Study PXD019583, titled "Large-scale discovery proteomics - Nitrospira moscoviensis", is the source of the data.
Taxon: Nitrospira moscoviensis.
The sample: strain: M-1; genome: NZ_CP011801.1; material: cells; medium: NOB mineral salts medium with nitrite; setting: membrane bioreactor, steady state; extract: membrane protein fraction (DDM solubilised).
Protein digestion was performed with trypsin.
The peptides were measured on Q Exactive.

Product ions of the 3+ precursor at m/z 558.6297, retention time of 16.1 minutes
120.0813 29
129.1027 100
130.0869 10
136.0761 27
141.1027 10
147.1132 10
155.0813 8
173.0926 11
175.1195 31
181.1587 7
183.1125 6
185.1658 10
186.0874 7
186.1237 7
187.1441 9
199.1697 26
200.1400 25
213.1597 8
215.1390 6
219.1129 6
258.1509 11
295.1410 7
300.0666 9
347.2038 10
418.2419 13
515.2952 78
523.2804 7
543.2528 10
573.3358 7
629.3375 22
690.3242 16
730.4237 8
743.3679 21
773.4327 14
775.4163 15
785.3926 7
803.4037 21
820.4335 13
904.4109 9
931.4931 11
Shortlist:
1) EAARDFLKNNPATAR [99%]
Chemical formula: C71H116N24O23
Calculated mass: 1672.8645 Da
Bonds covered: 9 of 14
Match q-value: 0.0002
Source protein: Protein RecA (recA, A0A0K2GE94)
Protein positions: 305-319
Stretches of unproven order: E1-D5, T13-A14
Peak assignments:
120.0813 29 imm(F)
129.1027 100 none
130.0869 10 none
136.0761 27 none
141.1027 10 none
147.1132 10 none
155.0813 8 none
173.0926 11 a2
175.1195 31 y1
181.1587 7 none
183.1125 6 none
185.1658 10 none
186.0874 7 none
186.1237 7 none
187.1441 9 none
199.1697 26 none
200.1400 25 none
213.1597 8 none
215.1390 6 none
219.1129 6 none
258.1509 11 y5++
295.1410 7 none
300.0666 9 none
347.2038 10 y3
418.2419 13 y4
515.2952 78 y5
523.2804 7 b9++
543.2528 10 b5
573.3358 7 none
629.3375 22 y6
690.3242 16 b6
730.4237 8 none
743.3679 21 none
773.4327 14 none
775.4163 15 a7
785.3926 7 b7-H2O
803.4037 21 b7
820.4335 13 none
904.4109 9 none
931.4931 11 b8